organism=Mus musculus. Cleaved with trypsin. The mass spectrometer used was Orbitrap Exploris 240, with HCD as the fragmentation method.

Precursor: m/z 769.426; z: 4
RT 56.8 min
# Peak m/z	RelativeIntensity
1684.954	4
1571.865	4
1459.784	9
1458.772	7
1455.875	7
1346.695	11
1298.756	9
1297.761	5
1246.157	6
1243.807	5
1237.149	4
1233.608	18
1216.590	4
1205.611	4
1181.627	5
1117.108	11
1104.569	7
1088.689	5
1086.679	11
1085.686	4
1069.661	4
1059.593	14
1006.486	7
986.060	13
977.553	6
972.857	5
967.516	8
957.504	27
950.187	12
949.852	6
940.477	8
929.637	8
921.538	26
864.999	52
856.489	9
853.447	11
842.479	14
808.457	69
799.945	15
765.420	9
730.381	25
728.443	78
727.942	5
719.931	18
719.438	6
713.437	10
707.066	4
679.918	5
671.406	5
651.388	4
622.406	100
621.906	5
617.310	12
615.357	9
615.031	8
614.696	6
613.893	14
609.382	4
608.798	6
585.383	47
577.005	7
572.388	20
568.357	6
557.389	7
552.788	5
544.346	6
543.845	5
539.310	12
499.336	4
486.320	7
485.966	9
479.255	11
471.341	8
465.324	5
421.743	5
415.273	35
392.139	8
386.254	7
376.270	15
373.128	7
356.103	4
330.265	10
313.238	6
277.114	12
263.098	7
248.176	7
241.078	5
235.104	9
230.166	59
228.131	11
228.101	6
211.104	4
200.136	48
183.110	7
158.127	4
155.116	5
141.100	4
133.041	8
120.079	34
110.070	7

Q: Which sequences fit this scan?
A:
1) NLK(+229.16)QEDFELLC(+57.02)PDGTRK(+229.16)PVK(+229.16) [very high]

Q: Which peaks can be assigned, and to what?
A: 376.270 y1 | 572.388 y3 | 929.637 y4 | 465.324 y4++ | 1243.807 y7 | 622.406 y7++ | 415.273 y7+++ | 679.918 y8++ | 1455.875 y9 | 728.443 y9++ | 485.966 y9+++ | 808.457 y10++ | 539.310 y10+++ | 864.999 y11++ | 577.005 y11+++ | 921.538 y12++ | 614.696 y12+++ | 986.060 y13++ | 1059.593 y14++ | 1117.108 y15++ | 1181.627 y16++ | 949.852 y18+++ | 228.131 b2 | 585.383 b3 | 713.437 b4 | 842.479 b5 | 421.743 b5++ | 957.504 b6 | 479.255 b6++ | 1104.569 b7 | 552.788 b7++ | 1233.608 b8 | 617.310 b8++ | 1346.695 b9 | 1459.784 b10 | 613.893 y7-NH3++ | 671.406 y8-NH3++ | 719.438 y9-H2O++ | 719.931 y9-NH3++ | 799.945 y10-NH3++ | 856.489 y11-NH3++ | 977.553 y13-NH3++ | 1237.149 y17-NH3++ | 211.104 b2-NH3 | 568.357 b3-NH3 | 940.477 b6-NH3 | 1216.590 b8-NH3 | 608.798 b8-NH3++ | 200.136 a2 | 557.389 a3 | 1205.611 a8 | 235.104 int(DF-CO) | 263.098 int(DF) | 277.114 int(FE) | 373.128 int(QED) | 392.139 int(EDF) | 471.341 int(LK(+229.16)) | 486.320 int(K(+229.16)Q) | 615.357 int(K(+229.16)QE) | 730.381 int(K(+229.16)QED) | 120.079 imm. F | 133.041 imm. C(cam) | 230.166 whole tag | 615.031 y12+++ isotope | 950.187 y18+++ isotope